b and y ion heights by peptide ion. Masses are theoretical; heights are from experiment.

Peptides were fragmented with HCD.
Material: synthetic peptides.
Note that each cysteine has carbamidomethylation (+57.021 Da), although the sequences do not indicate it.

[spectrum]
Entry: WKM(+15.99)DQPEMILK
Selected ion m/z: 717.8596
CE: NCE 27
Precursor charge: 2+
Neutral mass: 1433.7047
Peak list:
147.11 : 25.6 y1 | 260.20 : 34.4 y2 | 315.18 : 41.0 b2 | 373.28 : 14.4 y3 | 462.22 : 12.0 b3 | 504.32 : 14.5 y4 | 531.72 : 11.4 b8(2+) | 560.77 : 2.6 y9(2+)
577.24 : 17.9 b4 | 588.26 : 9.7 b9(2+) | 624.82 : 49.3 y10(2+) | 644.81 : 3.6 b10(2+) | 705.30 : 19.5 b5 | 730.42 : 51.8 y6 | 858.48 : 17.1 y7 | 931.40 : 3.1 b7
973.50 : 33.7 y8 | 1062.44 : 8.1 b8 | 1120.54 : 100.0 y9 | 1175.52 : 18.4 b9 | 1288.61 : 10.4 b10

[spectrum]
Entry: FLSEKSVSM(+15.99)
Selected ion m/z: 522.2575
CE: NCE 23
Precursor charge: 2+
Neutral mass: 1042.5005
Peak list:
166.05 : 11.5 y1 | 253.09 : 8.1 y2 | 261.16 : 34.7 b2 | 348.19 : 3.2 b3 | 392.18 : 1.7 y7(2+) | 439.19 : 1.7 y4 | 448.72 : 2.2 y8(2+) | 477.23 : 0.9 b4
567.28 : 3.7 y5 | 605.33 : 1.0 b5 | 692.36 : 0.5 b6 | 696.32 : 5.1 y6 | 783.36 : 100.0 y7 | 791.43 : 4.9 b7 | 878.46 : 6.6 b8 | 896.44 : 5.5 y8

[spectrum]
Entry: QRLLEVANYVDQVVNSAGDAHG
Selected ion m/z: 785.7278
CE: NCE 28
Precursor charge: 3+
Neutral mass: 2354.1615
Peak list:
213.10 : 24.2 y2 | 284.14 : 20.2 y3 | 399.16 : 4.9 y4 | 456.18 : 24.5 y5 | 462.77 : 24.2 b8(2+) | 511.34 : 6.9 b4 | 527.22 : 22.9 y6 | 544.30 : 50.3 b9(2+)
593.83 : 8.7 b10(2+) | 614.25 : 33.6 y7 | 640.38 : 17.5 b5 | 651.35 : 20.3 b11(2+) | 715.38 : 20.3 b12(2+) | 728.30 : 49.7 y8 | 739.45 : 24.7 b6 | 764.91 : 12.1 b13(2+)
810.48 : 23.5 b7 | 827.36 : 100.0 y9 | 924.53 : 55.0 b8 | 926.43 : 22.9 y10 | 979.47 : 5.7 y19(2+) | 1054.49 : 11.8 y11 | 1087.59 : 36.5 b9 | 1169.52 : 33.2 y12
1186.66 : 13.7 b10 | 1268.59 : 10.5 y13 | 1301.68 : 14.9 b11 | 1429.74 : 8.2 b12

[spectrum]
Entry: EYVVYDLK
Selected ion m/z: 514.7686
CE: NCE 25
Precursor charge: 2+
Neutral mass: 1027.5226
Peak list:
147.11 : 4.5 y1 | 260.20 : 24.0 y2 | 293.11 : 18.4 b2 | 319.18 : 4.7 y5(2+) | 368.72 : 10.1 y6(2+) | 375.22 : 19.1 y3 | 392.18 : 6.7 b3 | 450.25 : 0.9 y7(2+)
491.25 : 2.8 b4 | 538.29 : 100.0 y4 | 637.36 : 98.8 y5 | 736.42 : 53.0 y6 | 769.34 : 0.2 b6 | 899.49 : 2.6 y7

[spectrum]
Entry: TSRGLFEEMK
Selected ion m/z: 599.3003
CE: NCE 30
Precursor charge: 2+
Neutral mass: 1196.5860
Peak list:
147.11 : 55.3 y1 | 278.15 : 52.5 y2 | 345.19 : 4.0 b3 | 396.21 : 3.3 b7(2+) | 407.20 : 11.1 y3 | 460.73 : 4.5 b8(2+) | 515.29 : 12.0 b5 | 536.24 : 3.7 y4
662.36 : 12.3 b6 | 683.31 : 3.3 y5 | 791.40 : 36.2 b7 | 853.41 : 7.5 y7 | 920.45 : 100.0 b8 | 1051.49 : 35.0 b9